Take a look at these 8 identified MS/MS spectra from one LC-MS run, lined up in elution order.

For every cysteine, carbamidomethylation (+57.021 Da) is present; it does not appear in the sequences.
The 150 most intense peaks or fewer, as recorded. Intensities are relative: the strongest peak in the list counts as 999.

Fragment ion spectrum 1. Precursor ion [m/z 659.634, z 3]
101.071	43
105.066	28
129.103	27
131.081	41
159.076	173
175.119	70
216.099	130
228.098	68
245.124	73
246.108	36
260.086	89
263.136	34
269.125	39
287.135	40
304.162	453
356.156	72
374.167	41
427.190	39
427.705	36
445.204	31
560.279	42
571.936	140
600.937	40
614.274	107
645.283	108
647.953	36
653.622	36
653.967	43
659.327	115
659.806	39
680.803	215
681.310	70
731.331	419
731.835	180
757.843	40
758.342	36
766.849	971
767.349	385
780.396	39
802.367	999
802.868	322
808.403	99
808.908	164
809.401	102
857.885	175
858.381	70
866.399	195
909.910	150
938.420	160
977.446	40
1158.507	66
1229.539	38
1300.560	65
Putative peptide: TGSQAATAQQEAEERDER, 99%
Annotation: 101.07 -> immonium Q; 131.08 -> a2; 159.08 -> b2; 175.12 -> y1; 216.10 -> internal SQ; 228.10 -> b3-H2O; 246.11 -> b3; 287.14 -> y2-NH3; 304.16 -> y2; 356.16 -> b4-H2O; 374.17 -> b4; 427.19 -> b5-H2O; 445.20 -> b5; 645.28 -> y10++; 680.80 -> y11++; 681.31 -> y11++ M+1; 731.33 -> y12++; 731.84 -> y12++ M+1; 757.84 -> y13-H2O++; 758.34 -> y13-H2O++ M+1; 766.85 -> y13++; 767.35 -> y13++ M+1; 802.37 -> y14++; 802.87 -> y14++ M+1; 857.89 -> y15-NH3++; 858.38 -> y15-NH3++ M+1; 866.40 -> y15++; 909.91 -> y16++; 938.42 -> y17++

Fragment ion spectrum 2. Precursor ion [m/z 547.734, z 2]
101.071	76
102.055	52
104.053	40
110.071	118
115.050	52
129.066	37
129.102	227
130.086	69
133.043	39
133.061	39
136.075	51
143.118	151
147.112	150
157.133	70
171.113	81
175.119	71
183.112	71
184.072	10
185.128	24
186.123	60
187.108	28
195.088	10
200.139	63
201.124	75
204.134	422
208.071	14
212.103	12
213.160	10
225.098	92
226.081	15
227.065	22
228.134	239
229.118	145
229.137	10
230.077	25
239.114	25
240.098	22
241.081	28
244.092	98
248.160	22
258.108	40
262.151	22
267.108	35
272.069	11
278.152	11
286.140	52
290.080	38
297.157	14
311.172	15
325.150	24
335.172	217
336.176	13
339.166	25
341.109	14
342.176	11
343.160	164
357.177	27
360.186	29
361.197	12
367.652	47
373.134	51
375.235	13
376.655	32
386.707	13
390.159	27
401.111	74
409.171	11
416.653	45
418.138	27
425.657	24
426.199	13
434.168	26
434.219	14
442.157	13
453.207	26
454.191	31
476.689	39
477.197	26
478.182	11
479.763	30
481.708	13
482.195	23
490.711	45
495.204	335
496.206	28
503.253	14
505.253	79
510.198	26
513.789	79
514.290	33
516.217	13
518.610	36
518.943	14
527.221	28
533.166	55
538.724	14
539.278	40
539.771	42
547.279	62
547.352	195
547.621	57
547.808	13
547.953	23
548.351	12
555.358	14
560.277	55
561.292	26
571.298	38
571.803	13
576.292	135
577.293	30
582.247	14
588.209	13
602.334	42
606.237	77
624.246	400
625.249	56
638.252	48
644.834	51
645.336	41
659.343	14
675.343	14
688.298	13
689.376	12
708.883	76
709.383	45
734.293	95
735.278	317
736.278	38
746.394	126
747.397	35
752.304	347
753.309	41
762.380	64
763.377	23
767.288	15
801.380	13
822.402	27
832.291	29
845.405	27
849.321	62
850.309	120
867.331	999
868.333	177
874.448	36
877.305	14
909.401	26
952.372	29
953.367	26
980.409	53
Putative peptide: GGLDQECMGK, 99%
Annotation: 101.07 -> immonium Q; 102.06 -> immonium E; 104.05 -> immonium M; 115.05 -> b2; 129.10 -> y1-H2O; 130.09 -> y1-NH3; 133.04 -> immonium C(cam); 143.12 -> internal GL-CO; 147.11 -> y1; 171.11 -> internal GL; 186.12 -> y2-H2O; 187.11 -> y2-NH3; 200.14 -> a3; 201.12 -> internal LD-CO; 204.13 -> y2; 228.13 -> b3; 229.12 -> internal LD; 229.14 -> b3 M+1; 240.10 -> internal QE-H2O; 244.09 -> internal DQ; 258.11 -> internal QE; 272.07 -> internal EC-H2O; 286.14 -> internal GLD; 290.08 -> internal EC; 325.15 -> b4-H2O; 335.17 -> y3; 336.18 -> y3 M+1; 343.16 -> b4; 357.18 -> internal LDQ; 367.65 -> y6-H2O++; 373.13 -> internal DQE; 376.66 -> y6++; 418.14 -> internal QEC; 425.66 -> y7-NH3++; 434.17 -> y7++; 453.21 -> b5-H2O; 454.19 -> b5-NH3; 477.20 -> y4-H2O; 478.18 -> y4-NH3; 481.71 -> y8-H2O++; 482.20 -> y8-NH3++; 490.71 -> y8++; 495.20 -> y4; 496.21 -> y4 M+1; 533.17 -> internal DQEC; 538.72 -> parent-H2O++; 582.25 -> b6-H2O; 606.24 -> y5-H2O; 624.25 -> y5; 625.25 -> y5 M+1; 734.29 -> y6-H2O; 735.28 -> y6-NH3; 736.28 -> y6-NH3 M+1; 752.30 -> y6; 753.31 -> y6 M+1; 849.32 -> y7-H2O; 850.31 -> y7-NH3; 867.33 -> y7; 868.33 -> y7 M+1; 980.41 -> y8

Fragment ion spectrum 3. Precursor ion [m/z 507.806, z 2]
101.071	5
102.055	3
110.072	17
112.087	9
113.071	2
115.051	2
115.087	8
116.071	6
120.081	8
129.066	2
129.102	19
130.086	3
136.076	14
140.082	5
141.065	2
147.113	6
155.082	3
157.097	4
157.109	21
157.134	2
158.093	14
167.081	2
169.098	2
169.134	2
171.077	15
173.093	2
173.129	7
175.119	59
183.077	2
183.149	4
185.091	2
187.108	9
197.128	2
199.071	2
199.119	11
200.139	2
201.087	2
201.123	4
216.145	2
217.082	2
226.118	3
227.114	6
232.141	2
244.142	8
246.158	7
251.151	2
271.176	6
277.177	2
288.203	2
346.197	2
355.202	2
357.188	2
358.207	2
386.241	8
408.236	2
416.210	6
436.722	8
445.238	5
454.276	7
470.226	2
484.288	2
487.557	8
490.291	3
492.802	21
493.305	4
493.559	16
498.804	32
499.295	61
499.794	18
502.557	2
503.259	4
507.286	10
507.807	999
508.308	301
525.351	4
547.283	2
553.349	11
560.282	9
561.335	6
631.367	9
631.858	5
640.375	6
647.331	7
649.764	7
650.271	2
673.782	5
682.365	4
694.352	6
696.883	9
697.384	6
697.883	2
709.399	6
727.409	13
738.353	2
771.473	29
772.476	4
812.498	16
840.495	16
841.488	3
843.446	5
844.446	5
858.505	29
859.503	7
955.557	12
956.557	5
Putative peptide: RSPLVSSLR, 99%
Annotation: 112.09 -> immonium R-NH3; 157.10 -> internal SP-CO; 157.11 -> y1-H2O; 158.09 -> y1-NH3; 167.08 -> internal SP-H2O; 169.10 -> internal VS-H2O; 173.13 -> internal SL-CO; 175.12 -> y1; 185.09 -> internal SP; 187.11 -> internal VS; 201.12 -> internal SL; 216.15 -> a2; 227.11 -> b2-NH3; 244.14 -> b2; 271.18 -> y2-NH3; 277.18 -> b5++; 288.20 -> y2; 355.20 -> b7-H2O++; 358.21 -> y3-NH3; 386.24 -> y7++; 445.24 -> y4-NH3; 454.28 -> b4; 498.80 -> parent-H2O++; 499.30 -> parent-NH3++; 499.79 -> parent-NH3++ M+1; 507.81 -> parent++; 508.31 -> parent++ M+1; 525.35 -> a5; 553.35 -> b5; 561.34 -> y5; 640.38 -> b6; 709.40 -> b7-H2O; 727.41 -> b7; 771.47 -> y7; 772.48 -> y7 M+1; 812.50 -> a8; 840.50 -> b8; 858.51 -> y8; 859.50 -> y8 M+1

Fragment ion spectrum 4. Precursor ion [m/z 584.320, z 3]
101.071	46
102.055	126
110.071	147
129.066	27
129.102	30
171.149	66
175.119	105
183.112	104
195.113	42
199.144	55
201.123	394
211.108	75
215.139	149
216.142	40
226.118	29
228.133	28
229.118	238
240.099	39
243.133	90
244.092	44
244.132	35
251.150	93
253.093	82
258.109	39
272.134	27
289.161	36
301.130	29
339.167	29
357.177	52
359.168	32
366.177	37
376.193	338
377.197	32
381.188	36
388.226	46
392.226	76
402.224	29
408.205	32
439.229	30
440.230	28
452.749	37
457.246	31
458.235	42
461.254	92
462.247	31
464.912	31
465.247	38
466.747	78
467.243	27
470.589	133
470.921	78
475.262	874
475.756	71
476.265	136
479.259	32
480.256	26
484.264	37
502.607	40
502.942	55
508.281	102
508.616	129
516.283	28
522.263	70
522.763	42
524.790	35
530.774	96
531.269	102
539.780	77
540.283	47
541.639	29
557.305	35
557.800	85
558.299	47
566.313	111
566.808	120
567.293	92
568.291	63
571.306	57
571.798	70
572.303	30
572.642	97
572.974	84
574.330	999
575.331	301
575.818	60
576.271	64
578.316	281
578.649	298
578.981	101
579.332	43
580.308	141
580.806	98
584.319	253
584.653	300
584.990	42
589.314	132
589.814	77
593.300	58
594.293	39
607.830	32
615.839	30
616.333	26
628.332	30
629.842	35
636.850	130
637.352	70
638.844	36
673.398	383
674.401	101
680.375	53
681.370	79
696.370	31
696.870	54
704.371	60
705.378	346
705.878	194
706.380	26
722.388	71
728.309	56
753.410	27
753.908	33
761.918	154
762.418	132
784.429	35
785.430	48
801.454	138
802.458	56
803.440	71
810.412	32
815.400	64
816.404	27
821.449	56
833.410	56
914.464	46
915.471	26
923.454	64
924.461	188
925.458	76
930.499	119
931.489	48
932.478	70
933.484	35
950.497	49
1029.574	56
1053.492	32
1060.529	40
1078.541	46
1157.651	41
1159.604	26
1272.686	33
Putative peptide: EVLHDKVEQVVVSNR, 99%
Annotation: 101.07 -> immonium Q; 102.06 -> a1; 110.07 -> immonium H; 171.15 -> internal VV-CO; 175.12 -> y1; 199.14 -> internal VV; 201.12 -> a2; 211.11 -> b2-H2O; 228.13 -> internal QV; 229.12 -> b2; 240.10 -> internal EQ-H2O; 251.15 -> internal LH; 253.09 -> internal HD; 258.11 -> internal EQ; 272.13 -> y2-NH3; 289.16 -> y2; 339.17 -> internal VEQ-H2O; 357.18 -> internal VEQ; 359.17 -> y3-NH3; 366.18 -> internal LHD; 376.19 -> y3; 377.20 -> y3 M+1; 381.19 -> internal HDK; 392.23 -> y7-H2O++; 402.22 -> b7-H2O++; 457.25 -> y4-H2O; 458.24 -> y4-NH3; 461.25 -> b4-H2O; 465.25 -> internal VLHD; 466.75 -> b8-H2O++; 470.59 -> y12+++; 470.92 -> y12+++ M+1; 475.26 -> y4; 475.76 -> b8++; 476.27 -> y4 M+1; 479.26 -> b4; 480.26 -> internal HDKV; 508.28 -> y13+++; 508.62 -> y13+++ M+1; 530.77 -> b9-H2O++; 531.27 -> b9-NH3++; 539.78 -> b9++; 540.28 -> b9++ M+1; 557.31 -> y5-NH3; 574.33 -> y5; 575.33 -> y5 M+1; 576.27 -> b5-H2O; 578.32 -> parent-H2O+++; 578.65 -> parent-H2O+++ M+1; 578.98 -> parent-H2O+++ M+2; 579.33 -> y10++; 580.31 -> b10-H2O++; 580.81 -> b10-H2O++ M+1; 584.32 -> parent+++; 584.65 -> parent+++ M+1; 584.99 -> parent+++ M+2; 589.31 -> b10++; 589.81 -> b10++ M+1; 594.29 -> b5; 628.33 -> y11-NH3++; 629.84 -> b11-H2O++; 636.85 -> y11++; 637.35 -> y11++ M+1; 638.84 -> b11++; 673.40 -> y6; 674.40 -> y6 M+1; 696.37 -> y12-H2O++; 696.87 -> y12-NH3++; 704.37 -> b6-H2O; 705.38 -> y12++; 705.88 -> y12++ M+1; 706.38 -> y12++ M+2; 722.39 -> b6; 753.41 -> y13-NH3++; 753.91 -> y13-NH3++ M+1; 761.92 -> y13++; 762.42 -> y13++ M+1; 784.43 -> y7-NH3; 801.45 -> y7; 802.46 -> y7 M+1; 803.44 -> b7-H2O; 821.45 -> b7; 930.50 -> y8; 932.48 -> b8-H2O; 933.48 -> b8-H2O M+1; 950.50 -> b8; 1029.57 -> y9; 1060.53 -> b9-H2O; 1078.54 -> b9; 1157.65 -> y10; 1159.60 -> b10-H2O; 1272.69 -> y11

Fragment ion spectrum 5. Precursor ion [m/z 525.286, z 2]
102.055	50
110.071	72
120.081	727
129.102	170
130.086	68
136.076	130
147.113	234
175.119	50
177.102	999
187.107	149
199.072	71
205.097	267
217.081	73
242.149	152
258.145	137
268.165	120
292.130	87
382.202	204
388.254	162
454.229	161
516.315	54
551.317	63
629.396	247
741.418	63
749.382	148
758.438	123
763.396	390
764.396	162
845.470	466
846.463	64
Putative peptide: GFSELQLQK, 99%
Annotation: 102.06 -> immonium E; 120.08 -> immonium F; 129.10 -> y1-H2O; 130.09 -> y1-NH3; 147.11 -> y1; 177.10 -> a2; 199.07 -> internal SE-H2O; 205.10 -> b2; 217.08 -> internal SE; 242.15 -> internal LQ; 258.15 -> y2-NH3; 292.13 -> b3; 388.25 -> y3; 516.32 -> y4; 629.40 -> y5; 741.42 -> y6-NH3; 758.44 -> y6; 845.47 -> y7

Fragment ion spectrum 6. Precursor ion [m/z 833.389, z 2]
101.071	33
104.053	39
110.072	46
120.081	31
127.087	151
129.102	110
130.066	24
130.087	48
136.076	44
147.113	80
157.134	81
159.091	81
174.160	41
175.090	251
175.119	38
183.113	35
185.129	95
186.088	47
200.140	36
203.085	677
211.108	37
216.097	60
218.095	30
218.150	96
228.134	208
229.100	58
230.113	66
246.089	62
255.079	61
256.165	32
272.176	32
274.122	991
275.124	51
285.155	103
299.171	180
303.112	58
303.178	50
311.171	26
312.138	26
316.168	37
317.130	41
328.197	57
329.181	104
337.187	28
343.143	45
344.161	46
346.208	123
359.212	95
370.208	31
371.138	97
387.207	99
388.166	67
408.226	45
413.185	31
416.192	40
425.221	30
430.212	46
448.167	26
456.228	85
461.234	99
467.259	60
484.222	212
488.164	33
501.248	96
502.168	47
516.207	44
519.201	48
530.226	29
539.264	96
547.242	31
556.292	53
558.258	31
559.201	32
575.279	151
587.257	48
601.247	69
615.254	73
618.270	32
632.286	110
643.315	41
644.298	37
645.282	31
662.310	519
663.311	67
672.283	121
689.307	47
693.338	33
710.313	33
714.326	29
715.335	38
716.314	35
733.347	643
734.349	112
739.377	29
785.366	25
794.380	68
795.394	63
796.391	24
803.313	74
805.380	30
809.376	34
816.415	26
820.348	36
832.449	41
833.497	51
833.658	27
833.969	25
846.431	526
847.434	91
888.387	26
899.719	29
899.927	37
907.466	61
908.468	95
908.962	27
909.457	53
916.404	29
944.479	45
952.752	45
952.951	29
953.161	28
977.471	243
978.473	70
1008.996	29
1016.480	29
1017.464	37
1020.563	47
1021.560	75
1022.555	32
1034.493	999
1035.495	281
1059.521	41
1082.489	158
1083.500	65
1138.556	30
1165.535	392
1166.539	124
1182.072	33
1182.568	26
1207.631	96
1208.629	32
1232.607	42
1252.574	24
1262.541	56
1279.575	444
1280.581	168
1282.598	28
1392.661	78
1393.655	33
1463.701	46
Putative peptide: AMALNMGMLASNDQAK, 99%
Annotation: 101.07 -> immonium Q; 104.05 -> immonium M; 129.10 -> y1-H2O; 130.09 -> y1-NH3; 147.11 -> y1; 157.13 -> internal AL-CO; 175.09 -> a2; 185.13 -> internal AL; 200.14 -> y2-H2O; 203.09 -> b2; 218.10 -> internal NM-CO; 218.15 -> y2; 228.13 -> internal LN; 246.09 -> internal NM; 274.12 -> b3; 275.12 -> b3 M+1; 299.17 -> internal ALN; 303.11 -> internal NMG; 316.17 -> internal MAL; 328.20 -> y3-H2O; 329.18 -> y3-NH3; 346.21 -> y3; 359.21 -> a4; 387.21 -> b4; 430.21 -> internal MALN; 461.23 -> y4; 484.22 -> b5-NH3; 501.25 -> b5; 575.28 -> y5; 632.29 -> b6; 644.30 -> y6-H2O; 645.28 -> y6-NH3; 662.31 -> y6; 663.31 -> y6 M+1; 672.28 -> b7-NH3; 689.31 -> b7; 715.34 -> y7-H2O; 716.31 -> y7-NH3; 733.35 -> y7; 734.35 -> y7 M+1; 820.35 -> b8; 846.43 -> y8; 847.43 -> y8 M+1; 916.40 -> b9-NH3; 977.47 -> y9; 978.47 -> y9 M+1; 1016.48 -> y10-H2O; 1017.46 -> y10-NH3; 1034.49 -> y10; 1035.50 -> y10 M+1; 1165.54 -> y11; 1166.54 -> y11 M+1; 1262.54 -> y12-NH3; 1279.58 -> y12; 1280.58 -> y12 M+1; 1392.66 -> y13; 1393.66 -> y13 M+1; 1463.70 -> y14

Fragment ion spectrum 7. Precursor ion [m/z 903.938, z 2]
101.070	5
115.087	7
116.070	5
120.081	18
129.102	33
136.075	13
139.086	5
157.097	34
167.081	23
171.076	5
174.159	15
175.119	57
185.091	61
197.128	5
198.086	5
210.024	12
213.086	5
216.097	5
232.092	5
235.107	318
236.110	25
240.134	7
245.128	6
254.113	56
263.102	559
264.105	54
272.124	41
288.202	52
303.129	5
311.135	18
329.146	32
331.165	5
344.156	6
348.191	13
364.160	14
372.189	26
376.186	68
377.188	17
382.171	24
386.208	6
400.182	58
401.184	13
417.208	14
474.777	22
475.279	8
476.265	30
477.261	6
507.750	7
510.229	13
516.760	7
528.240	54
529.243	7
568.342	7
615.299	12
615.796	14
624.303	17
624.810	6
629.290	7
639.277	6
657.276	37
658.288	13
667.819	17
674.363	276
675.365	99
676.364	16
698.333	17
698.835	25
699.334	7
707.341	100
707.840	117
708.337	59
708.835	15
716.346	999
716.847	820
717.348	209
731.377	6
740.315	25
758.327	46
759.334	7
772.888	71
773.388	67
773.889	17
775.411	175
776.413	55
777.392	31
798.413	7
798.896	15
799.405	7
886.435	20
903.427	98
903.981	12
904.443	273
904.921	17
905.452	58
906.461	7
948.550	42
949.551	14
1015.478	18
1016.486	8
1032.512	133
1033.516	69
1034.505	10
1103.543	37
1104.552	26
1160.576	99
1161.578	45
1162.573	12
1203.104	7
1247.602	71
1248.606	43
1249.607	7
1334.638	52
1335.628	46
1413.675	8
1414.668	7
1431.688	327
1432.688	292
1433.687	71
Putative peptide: DFIPSSGAQETPTGMLR, 99%
Annotation: 101.07 -> immonium Q; 120.08 -> immonium F; 157.10 -> internal PS-CO; 167.08 -> internal PS-H2O; 175.12 -> y1; 185.09 -> internal PS; 198.09 -> internal SGA-H2O; 216.10 -> internal SGA; 232.09 -> internal SSG; 235.11 -> a2; 236.11 -> a2 M+1; 254.11 -> internal PSS-H2O; 263.10 -> b2; 264.11 -> b2 M+1; 272.12 -> internal PSS; 288.20 -> y2; 303.13 -> internal SSGA; 311.14 -> internal AQE-H2O; 329.15 -> internal AQE; 344.16 -> internal SGAQ; 348.19 -> a3; 376.19 -> b3; 377.19 -> b3 M+1; 400.18 -> internal PSSGA; 401.18 -> internal PSSGA M+1; 476.27 -> y4; 507.75 -> y9-H2O++; 516.76 -> y9++; 528.24 -> internal PSSGAQ; 529.24 -> internal PSSGAQ M+1; 615.30 -> y12-H2O++; 615.80 -> y12-NH3++; 624.30 -> y12++; 624.81 -> y12++ M+1; 629.29 -> b6-H2O; 667.82 -> y13++; 674.36 -> y6; 675.37 -> y6 M+1; 676.36 -> y6 M+2; 707.34 -> y14-H2O++; 707.84 -> y14-NH3++; 708.34 -> y14-NH3++ M+1; 708.84 -> y14-NH3++ M+2; 716.35 -> y14++; 716.85 -> y14++ M+1; 717.35 -> y14++ M+2; 772.89 -> y15++; 773.39 -> y15++ M+1; 773.89 -> y15++ M+2; 775.41 -> y7; 776.41 -> y7 M+1; 886.44 -> y8-H2O; 1015.48 -> y9-NH3; 1016.49 -> y9-NH3 M+1; 1032.51 -> y9; 1033.52 -> y9 M+1; 1103.54 -> y10; 1104.55 -> y10 M+1; 1160.58 -> y11; 1161.58 -> y11 M+1; 1162.57 -> y11 M+2; 1247.60 -> y12; 1248.61 -> y12 M+1; 1249.61 -> y12 M+2; 1334.64 -> y13; 1413.68 -> y14-H2O; 1414.67 -> y14-H2O M+1; 1431.69 -> y14; 1432.69 -> y14 M+1; 1433.69 -> y14 M+2

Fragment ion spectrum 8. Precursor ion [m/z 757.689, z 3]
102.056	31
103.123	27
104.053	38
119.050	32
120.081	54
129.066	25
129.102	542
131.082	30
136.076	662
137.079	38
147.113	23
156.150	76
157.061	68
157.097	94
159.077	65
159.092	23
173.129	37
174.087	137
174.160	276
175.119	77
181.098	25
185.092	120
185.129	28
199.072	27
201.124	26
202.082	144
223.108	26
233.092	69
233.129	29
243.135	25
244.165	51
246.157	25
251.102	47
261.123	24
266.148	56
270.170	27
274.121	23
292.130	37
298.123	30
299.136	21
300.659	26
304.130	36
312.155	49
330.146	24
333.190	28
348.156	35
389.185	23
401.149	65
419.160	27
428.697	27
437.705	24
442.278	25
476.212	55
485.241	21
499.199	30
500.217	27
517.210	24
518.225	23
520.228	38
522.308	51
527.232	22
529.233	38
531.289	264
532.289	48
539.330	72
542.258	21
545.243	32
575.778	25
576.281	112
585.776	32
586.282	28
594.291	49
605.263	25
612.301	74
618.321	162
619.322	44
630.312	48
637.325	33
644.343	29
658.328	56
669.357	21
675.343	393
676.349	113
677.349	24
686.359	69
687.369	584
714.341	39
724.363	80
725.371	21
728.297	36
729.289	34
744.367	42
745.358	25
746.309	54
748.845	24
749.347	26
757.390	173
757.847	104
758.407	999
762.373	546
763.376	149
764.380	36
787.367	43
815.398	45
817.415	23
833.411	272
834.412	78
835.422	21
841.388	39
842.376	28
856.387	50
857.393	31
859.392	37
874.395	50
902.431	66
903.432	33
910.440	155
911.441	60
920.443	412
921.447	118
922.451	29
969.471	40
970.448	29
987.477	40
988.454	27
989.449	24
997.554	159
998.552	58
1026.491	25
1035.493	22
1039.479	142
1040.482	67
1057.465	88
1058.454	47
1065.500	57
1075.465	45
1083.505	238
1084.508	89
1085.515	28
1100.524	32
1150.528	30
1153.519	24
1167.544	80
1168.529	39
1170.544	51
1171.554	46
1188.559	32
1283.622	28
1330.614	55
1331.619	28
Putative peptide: NSPSMGTALESLYSASGSPTGTR, 99%
Annotation: 102.06 -> immonium E; 104.05 -> immonium M; 131.08 -> internal GT-CO; 136.08 -> immonium Y; 137.08 -> immonium Y M+1; 159.08 -> internal GT; 173.13 -> internal SL-CO; 174.09 -> a2; 175.12 -> y1; 185.13 -> internal AL; 201.12 -> internal SL; 202.08 -> b2; 223.11 -> internal YS-CO; 233.09 -> internal YS-H2O; 243.14 -> internal LE; 251.10 -> internal YS; 266.15 -> y5++; 299.14 -> b3; 300.66 -> y6-H2O++; 333.19 -> y3; 499.20 -> b5-H2O; 517.21 -> b5; 531.29 -> y5; 532.29 -> y5 M+1; 542.26 -> y11++; 545.24 -> internal PSMGTA; 618.32 -> y6; 619.32 -> y6 M+1; 675.34 -> y7; 676.35 -> y7 M+1; 677.35 -> y7 M+2; 728.30 -> b8-H2O; 729.29 -> b8-NH3; 744.37 -> y8-H2O; 746.31 -> b8; 762.37 -> y8; 763.38 -> y8 M+1; 764.38 -> y8 M+2; 815.40 -> y9-H2O; 833.41 -> y9; 834.41 -> y9 M+1; 835.42 -> y9 M+2; 841.39 -> b9-H2O; 842.38 -> b9-NH3; 859.39 -> b9; 902.43 -> y10-H2O; 903.43 -> y10-H2O M+1; 920.44 -> y10; 921.45 -> y10 M+1; 922.45 -> y10 M+2; 1026.49 -> y21-H2O++; 1035.49 -> y21++; 1057.47 -> b11-H2O; 1058.45 -> b11-NH3; 1065.50 -> y11-H2O; 1075.47 -> b11; 1083.51 -> y11; 1084.51 -> y11 M+1; 1085.52 -> y11 M+2; 1170.54 -> b12-H2O; 1171.55 -> b12-H2O M+1; 1188.56 -> b12; 1283.62 -> y13
Likely also present: SPYQEWSDYLAR (2+, m/z 757.85): 185.09 -> b2; 246.16 -> y2; 348.16 -> b3; 476.21 -> b4; 724.36 -> y6; 910.44 -> y7; 1039.48 -> y8; 1167.54 -> y9; 1330.61 -> y10

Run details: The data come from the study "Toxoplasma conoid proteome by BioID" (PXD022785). The sample was obtained from Toxoplasma gondii RH. Digestion of the proteins employed trypsin. Acquisition was done on Q Exactive.